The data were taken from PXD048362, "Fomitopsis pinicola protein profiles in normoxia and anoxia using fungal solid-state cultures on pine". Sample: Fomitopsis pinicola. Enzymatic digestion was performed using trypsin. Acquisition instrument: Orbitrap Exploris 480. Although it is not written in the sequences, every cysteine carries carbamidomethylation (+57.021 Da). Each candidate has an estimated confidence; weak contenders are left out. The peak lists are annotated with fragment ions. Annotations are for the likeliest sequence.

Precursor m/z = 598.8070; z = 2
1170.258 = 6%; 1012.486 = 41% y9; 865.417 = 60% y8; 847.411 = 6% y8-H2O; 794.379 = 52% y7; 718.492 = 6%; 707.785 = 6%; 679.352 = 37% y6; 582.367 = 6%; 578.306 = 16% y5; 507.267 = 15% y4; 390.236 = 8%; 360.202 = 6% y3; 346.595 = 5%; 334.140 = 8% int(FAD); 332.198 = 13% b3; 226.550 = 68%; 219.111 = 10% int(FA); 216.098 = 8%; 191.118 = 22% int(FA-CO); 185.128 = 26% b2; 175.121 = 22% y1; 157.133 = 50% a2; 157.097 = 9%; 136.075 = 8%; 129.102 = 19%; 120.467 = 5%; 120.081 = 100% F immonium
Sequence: ALFADTAFNAR [0.99]
Modified residues: none
Precursor mass error: +0.7 ppm
Bonds covered: 8 of 10
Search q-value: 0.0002
Protein: threonine synthase (FOMPIDRAFT_1035557, S8EFZ7)
Residues: 213-223